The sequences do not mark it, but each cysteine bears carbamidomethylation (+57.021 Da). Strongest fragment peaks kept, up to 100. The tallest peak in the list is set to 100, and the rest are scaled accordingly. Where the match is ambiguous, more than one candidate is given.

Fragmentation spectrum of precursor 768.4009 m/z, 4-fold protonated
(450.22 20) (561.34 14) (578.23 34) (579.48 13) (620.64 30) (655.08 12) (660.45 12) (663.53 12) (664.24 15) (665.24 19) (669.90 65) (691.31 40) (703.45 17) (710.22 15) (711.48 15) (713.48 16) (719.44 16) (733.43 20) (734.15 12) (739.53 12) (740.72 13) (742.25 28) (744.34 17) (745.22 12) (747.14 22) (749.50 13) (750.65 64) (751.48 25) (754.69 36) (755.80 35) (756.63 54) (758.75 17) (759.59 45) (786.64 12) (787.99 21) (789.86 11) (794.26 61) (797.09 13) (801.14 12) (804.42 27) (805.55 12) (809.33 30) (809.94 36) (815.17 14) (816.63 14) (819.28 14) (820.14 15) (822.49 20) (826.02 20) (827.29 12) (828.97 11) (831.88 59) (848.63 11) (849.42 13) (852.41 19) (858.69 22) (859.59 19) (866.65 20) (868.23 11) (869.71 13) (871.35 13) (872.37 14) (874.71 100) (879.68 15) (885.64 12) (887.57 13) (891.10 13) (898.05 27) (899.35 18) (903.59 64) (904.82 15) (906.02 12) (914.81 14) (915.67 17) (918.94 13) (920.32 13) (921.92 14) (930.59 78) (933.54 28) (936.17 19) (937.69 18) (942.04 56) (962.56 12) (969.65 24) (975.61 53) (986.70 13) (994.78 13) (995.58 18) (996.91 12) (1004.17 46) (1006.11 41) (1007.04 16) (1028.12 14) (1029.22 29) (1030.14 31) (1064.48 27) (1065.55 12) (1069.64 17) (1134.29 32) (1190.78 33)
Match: EKVQEIHAQQLTLVNQFMELLQSDTK - confident
Calculated monoisotopic mass: 3069.5805 Da | Bond coverage: 11 of 25 | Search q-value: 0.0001 | Order not shown by the fragments: E1-V14, T25-K26
Ions assigned:
y4 450.22
y5 578.23
b17+++ 669.90
y6 691.31
b19+++ 756.63
b20+++ 794.26
y7 804.42
y7 isotope 805.55
b14++ 809.94
b21+++ 831.88
b15++ 866.65
b22+++ 874.71
b23+++ 903.59
b16++ 930.59
y8 933.54
b24+++ 942.04
b17++ 1004.17
y9 1064.48
y9 isotope 1065.55
b18++ 1069.64
b19++ 1134.29
b20++ 1190.78

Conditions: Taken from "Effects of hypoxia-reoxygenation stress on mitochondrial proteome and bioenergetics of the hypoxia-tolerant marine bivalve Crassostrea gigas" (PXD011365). The sample was obtained from Magallana gigas. Conditions of this sample: material: gill mitochondria; extract: phosphoprotein-enriched mitochondrial proteins. Proteolysis was carried out with trypsin. Fragments were measured at unit resolution, so match them within 0.5 m/z.